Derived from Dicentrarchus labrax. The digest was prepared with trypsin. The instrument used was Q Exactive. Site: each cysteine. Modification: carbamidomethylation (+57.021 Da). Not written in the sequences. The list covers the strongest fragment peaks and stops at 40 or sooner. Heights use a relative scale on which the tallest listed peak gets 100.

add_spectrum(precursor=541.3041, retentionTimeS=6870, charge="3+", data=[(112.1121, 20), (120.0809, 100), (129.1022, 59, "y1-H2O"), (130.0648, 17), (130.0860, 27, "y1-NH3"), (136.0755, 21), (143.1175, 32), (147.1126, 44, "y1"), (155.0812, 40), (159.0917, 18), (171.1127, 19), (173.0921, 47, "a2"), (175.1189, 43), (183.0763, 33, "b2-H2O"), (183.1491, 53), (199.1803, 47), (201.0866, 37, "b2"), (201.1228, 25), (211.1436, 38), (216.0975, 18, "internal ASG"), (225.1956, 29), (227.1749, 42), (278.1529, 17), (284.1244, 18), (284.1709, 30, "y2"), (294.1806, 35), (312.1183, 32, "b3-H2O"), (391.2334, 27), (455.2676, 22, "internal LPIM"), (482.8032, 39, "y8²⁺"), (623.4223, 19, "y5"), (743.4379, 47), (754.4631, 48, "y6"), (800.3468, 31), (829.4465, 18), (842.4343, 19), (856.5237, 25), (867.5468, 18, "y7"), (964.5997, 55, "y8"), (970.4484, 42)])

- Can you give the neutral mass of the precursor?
  It comes to 1620.890 Da, via (m/z − 1.00728) × 3.

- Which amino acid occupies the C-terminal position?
  That is lysine (K).

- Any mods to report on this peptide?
  Nope.

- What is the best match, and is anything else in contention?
  EAEASGLPIMLIIHK
Estimated probability: 0.99

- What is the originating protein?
  Thioredoxin domain-containing protein 12 (txndc12, A0A8P4GDG9), residues 50 to 64.